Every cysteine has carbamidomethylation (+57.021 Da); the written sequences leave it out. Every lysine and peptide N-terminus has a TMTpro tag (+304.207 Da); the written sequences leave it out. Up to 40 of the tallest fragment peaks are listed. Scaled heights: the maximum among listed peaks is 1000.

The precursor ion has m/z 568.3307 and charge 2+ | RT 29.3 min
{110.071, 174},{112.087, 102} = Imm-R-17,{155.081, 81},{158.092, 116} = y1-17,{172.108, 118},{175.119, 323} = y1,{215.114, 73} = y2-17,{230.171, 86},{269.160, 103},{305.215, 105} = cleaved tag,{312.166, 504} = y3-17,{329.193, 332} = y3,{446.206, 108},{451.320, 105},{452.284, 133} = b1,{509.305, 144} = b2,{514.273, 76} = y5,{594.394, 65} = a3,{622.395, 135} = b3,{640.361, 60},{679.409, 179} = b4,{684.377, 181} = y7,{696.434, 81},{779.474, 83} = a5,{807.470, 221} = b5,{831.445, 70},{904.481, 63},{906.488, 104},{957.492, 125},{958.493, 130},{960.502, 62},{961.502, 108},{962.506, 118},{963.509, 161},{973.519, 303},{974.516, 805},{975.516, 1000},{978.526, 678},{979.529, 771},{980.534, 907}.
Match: FGLGQPGR
Probability: 0.99
Other candidates: none
Elemental formula: C45[13C]7H83N13[15N]2O13; Calculated mass: 1134.6470 Da; Explained intensity: 30%; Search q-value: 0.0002; Taxon: Homo sapiens; Order taken from the database: P6-G7

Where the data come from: Organism(s): Homo sapiens. The sample: material: cells. Proteins were subjected to digestion with trypsin. How were the ions fragmented? By HCD.